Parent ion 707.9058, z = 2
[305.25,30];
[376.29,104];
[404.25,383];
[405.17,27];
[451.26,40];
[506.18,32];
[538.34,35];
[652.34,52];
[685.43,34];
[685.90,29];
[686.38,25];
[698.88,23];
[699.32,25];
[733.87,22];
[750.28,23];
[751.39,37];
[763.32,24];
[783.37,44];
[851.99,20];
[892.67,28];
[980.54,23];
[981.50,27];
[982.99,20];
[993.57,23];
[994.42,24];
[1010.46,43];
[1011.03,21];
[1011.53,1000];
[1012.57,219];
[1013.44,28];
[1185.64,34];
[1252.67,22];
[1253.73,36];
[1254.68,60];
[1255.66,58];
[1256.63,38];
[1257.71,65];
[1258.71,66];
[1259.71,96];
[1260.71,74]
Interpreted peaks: 451.26 is y1 +K(tmtpro), 538.34 is y2 +S, 652.34 is y3 +N, 783.37 is y4 +M, 1011.53 is y6 +PM, 506.18 is y6++, 404.25 is b1 +(tmtpro)-V, 763.32 is b4 +PMM, 993.57 is y6-H2O, 994.42 is y6-NH3, 376.29 is a1, 698.88 is parent-H2O++, 405.17 is b1 isotope, 1012.57 is y6 isotope
Rank 1: (tmtpro)-VPMMNSK(tmtpro)
Estimated probability: 99%
Modified residues: a TMTpro tag on the N-terminus and a TMTpro tag on K7
Calculated mass: 1413.7969 Da
Mass error: +0.1 ppm
Share of listed intensity explained: 67%
Bonds covered: 5 of 6
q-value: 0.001
Observed mass: 1413.797 Da
Residues whose order the peaks leave open: P2-M3

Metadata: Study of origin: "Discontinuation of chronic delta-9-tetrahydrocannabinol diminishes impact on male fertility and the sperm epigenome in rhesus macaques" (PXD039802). Material from Macaca mulatta was analysed. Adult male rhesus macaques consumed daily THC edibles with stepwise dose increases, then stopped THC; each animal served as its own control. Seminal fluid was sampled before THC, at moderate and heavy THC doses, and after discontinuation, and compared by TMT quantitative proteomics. Sample details: run type: fraction series; material: seminal fluid; mixed conditions: pre-THC, moderate THC, heavy THC and post-discontinuation samples plus pooled reference. The enzyme used for digestion was trypsin. The experiment used Orbitrap Fusion as its mass spectrometer. Fragment tolerance: 0.5 m/z.